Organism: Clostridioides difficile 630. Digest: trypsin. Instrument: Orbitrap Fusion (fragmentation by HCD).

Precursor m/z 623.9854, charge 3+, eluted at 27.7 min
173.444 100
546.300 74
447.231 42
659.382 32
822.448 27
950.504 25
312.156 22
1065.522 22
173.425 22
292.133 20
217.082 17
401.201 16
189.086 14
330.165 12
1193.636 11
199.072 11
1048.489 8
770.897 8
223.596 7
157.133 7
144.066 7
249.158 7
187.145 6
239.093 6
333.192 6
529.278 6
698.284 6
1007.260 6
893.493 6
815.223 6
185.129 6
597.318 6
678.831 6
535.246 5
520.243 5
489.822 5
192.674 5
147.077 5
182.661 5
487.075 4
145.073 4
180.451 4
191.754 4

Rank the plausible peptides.
DTLAIM(+31.99)KDGAYIVNTGR
Probability correct: 0.90

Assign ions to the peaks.
| m/z | ion |
|---|---|
| 157.133 | LA-CO internal |
| 185.129 | LA internal |
| 189.086 | a2 |
| 199.072 | b2-H2O |
| 217.082 | b2 |
| 292.133 | M(+31.99)K internal |
| 312.156 | b3-H2O |
| 330.165 | b3 |
| 333.192 | y3 |
| 401.201 | b4 |
| 447.231 | y4 |
| 520.243 | IM(+31.99)KD internal |
| 529.278 | y5-NH3 |
| 546.300 | y5 |
| 597.318 | y11^2+ |
| 659.382 | y6 |
| 678.831 | y12^2+ |
| 770.897 | y14^2+ |
| 822.448 | y7 |
| 893.493 | y8 |
| 950.504 | y9 |
| 1048.489 | b10 |
| 1065.522 | y10 |
| 1193.636 | y11 |

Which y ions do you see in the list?
y3, y4, y5, y6, y7, y8, y9, y10, y11, y12 and y14.

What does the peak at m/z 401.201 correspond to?
You are looking at b4 at m/z 401.201, which corresponds to the first 4 residues (DTLA), charge 1+.

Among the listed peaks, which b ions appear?
b2, b3, b4 and b10.

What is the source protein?
D-2-hydroxyacid dehydrogenase (NAD(+)) (ldhA, Q5U922), residues 221 to 237 (shared; other genes: 1).